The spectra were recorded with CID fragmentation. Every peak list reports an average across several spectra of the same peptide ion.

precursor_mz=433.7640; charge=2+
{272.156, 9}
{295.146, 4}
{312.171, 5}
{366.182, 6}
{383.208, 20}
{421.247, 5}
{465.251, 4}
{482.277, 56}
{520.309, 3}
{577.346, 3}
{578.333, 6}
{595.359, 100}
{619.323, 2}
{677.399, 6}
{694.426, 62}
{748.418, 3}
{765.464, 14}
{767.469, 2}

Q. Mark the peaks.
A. y2 (312.17), y3 (383.21), y4 (482.28), y5 (595.36), y6 (694.43), y7 (765.46), b3 (272.16), y2-NH3 (295.15), y3-NH3 (366.18), y4-NH3 (465.25), y5-NH3 (578.33), y6-NH3 (677.40), internal LVAH (421.25)

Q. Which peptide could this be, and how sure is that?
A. TAVLVAHR
Confidence: almost certain

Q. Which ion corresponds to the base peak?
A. The peak at m/z 595.359 comes from y5, that is, the last 5 residues (LVAHR), charge 1+.

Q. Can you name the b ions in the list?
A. b3.

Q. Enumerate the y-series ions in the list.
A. y2, y3, y4, y5, y6 and y7.